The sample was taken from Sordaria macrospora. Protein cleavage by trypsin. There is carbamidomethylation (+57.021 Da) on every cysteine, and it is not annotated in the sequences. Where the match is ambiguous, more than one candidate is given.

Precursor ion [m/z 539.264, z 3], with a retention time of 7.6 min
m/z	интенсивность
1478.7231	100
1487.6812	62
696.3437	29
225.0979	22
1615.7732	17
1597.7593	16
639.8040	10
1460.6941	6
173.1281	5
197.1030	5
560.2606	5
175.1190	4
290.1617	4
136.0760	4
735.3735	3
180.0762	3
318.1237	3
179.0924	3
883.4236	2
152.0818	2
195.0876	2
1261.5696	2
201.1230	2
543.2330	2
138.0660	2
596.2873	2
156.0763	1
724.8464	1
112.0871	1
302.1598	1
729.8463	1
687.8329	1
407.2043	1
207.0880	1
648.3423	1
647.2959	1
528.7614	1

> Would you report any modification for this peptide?
No.

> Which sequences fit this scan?
- HSLSYQRPSPQCR, probability 0.99

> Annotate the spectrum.
112.0871 R-NH3 immonium, 136.0760 Y immonium, 173.1281 int. SL-CO, 175.1190 y1, 197.1030 a2, 201.1230 int. SL, 207.0880 b2-H2O, 225.0979 b2, 318.1237 y2-NH3, 407.2043 b4-H2O, 528.7614 b9^2, 543.2330 y4-NH3, 560.2606 y4, 596.2873 y9^2, 639.8040 y10^2, 647.2959 y5, 687.8329 y11-NH3^2, 696.3437 y11^2, 883.4236 y7-NH3, 1261.5696 y10-NH3, 1460.6941 y12-H2O, 1478.7231 y12, 1615.7732 p

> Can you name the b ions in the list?
b2 and b9.

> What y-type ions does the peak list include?
y1, y4, y5, y9, y10, y11 and y12.

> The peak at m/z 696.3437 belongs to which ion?
The ion observed at m/z 696.3437 is y11^2. It represents the last 11 residues (LSYQRPSPQCR), charge 2+.